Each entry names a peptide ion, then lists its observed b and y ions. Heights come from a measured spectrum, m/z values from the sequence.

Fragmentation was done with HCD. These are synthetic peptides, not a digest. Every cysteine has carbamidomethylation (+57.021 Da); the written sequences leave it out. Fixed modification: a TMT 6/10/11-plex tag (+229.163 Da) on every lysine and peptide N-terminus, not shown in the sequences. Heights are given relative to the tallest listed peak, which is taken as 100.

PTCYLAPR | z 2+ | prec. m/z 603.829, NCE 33
175.119|73 y1+;272.172|42 y2+;343.209|20 y3+;428.271|14 b2+
456.293|13 y4+;588.301|42 b3+;619.356|17 y5+;751.365|66 b4+
779.387|13 y6+;864.449|72 b5+;880.435|14 y7+;935.486|100 b6+
1032.539|13 b7+

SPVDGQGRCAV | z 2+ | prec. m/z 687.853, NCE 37
118.086|2 y1+;189.123|3 y2+;317.202|66 b1+;349.154|5 y3+
414.255|1 b2+;505.255|2 y4+;513.323|17 b3+;513.780|18 b8++
529.756|4 y10++;562.277|5 y5+;593.795|6 b9++;628.350|72 b4+
685.372|6 b5+;690.335|2 y6+;747.357|100 y7+;813.430|10 b6+
862.384|10 y8+;870.452|4 b7+;961.452|4 y9+;1058.505|39 y10+

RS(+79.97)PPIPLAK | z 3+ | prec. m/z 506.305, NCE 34
193.639|4 b1++;277.138|13 b2++;325.665|1 b3++;329.228|38 y4++
374.191|7 b4++;376.276|17 y1+;385.771|2 y5++;386.271|5 b1+
430.733|43 b5++;447.313|46 y2+;479.260|2 b6++;482.823|68 y7++
535.802|5 b7++;553.270|2 b2+;560.397|20 y3+;657.450|100 y4+
770.534|3 y5+;860.459|6 b5+;867.586|3 y6+;964.639|6 y7+

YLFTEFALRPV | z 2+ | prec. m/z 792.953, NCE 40
215.139|66 y2+;371.240|10 y3+;393.234|100 b1+;484.324|5 y4+
506.318|58 b2+;555.361|10 y5+;653.386|37 b3+;685.887|11 b9++
702.430|30 y6+;754.434|27 b4+;831.472|7 y7+;883.476|74 b5+
932.520|15 y8+;1030.545|29 b6+;1079.588|20 y9+;1101.582|19 b7+
1192.672|21 y10+;1214.666|10 b8+

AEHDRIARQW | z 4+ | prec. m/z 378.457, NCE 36
205.097|6 y1+;284.158|15 b3++;301.207|95 b1+;333.156|1 y2+
341.524|3 b7+++;341.672|7 b4++;361.193|4 y8+++;393.558|13 b8+++
415.243|20 y6++;419.722|16 b5++;430.250|100 b2+;436.244|2 b9+++
472.757|26 y7++;476.264|4 b6++;489.257|7 y3+;511.783|9 b7++
541.286|35 y8++;560.294|18 y4+;589.833|3 b8++;605.807|3 y9++
673.378|13 y5+;682.336|10 b4+

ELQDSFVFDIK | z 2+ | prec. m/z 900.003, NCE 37
359.213|61 b1+;376.276|57 y1+;472.297|32 b2+;489.360|100 y2+
600.355|22 b3+;604.387|20 y3+;715.382|67 b4+;751.455|28 y4+
802.414|26 b5+;949.483|34 b6+;997.592|7 y6+;1048.551|23 b7+
1084.624|18 y7+;1195.620|7 b8+;1199.651|8 y8+;1310.647|37 b9+
1327.710|4 y9+;1423.731|6 b10+;1440.794|6 y10+

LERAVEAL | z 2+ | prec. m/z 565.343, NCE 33
132.102|17 y1+;203.139|23 y2+;332.182|4 y3+;343.254|10 b1+
350.221|6 b4++;399.755|14 b5++;464.277|100 b6++;472.297|10 b2+
499.795|43 b7++;628.398|2 b3+;658.388|7 y6+;787.431|8 y7+
798.503|3 b5+;927.546|7 b6+;998.583|3 b7+

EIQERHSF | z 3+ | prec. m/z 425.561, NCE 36
166.086|66 y1+;253.118|19 y2+;359.213|100 b1+;443.253|90 b5++
472.297|38 b2+;511.783|15 b6++;546.278|14 y4+;555.299|10 b7++
600.355|26 b3+;675.321|18 y5+;729.398|36 b4+;803.379|10 y6+
885.499|12 b5+

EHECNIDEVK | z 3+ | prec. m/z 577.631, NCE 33
248.639|5 b2++;313.161|15 b3++;359.213|6 b1+;376.276|54 y1+
393.176|40 b4++;450.198|100 b5++;475.344|38 y2+;496.272|22 b2+
506.740|20 b6++;564.253|29 b7++;604.387|30 y3+;625.314|17 b3+
628.774|8 b8++;719.414|58 y4+;785.345|4 b4+;832.498|7 y5+
899.388|8 b5+;946.541|3 y6+;1012.472|1 b6+;1127.499|1 b7+

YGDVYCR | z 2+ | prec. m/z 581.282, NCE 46
175.119|37 y1+;335.150|6 y2+;393.234|6 b1+;450.255|6 b2+
498.213|5 y3+;565.282|100 b3+;597.281|27 y4+;664.350|15 b4+
712.308|2 y5+;769.330|4 y6+;827.414|2 b5+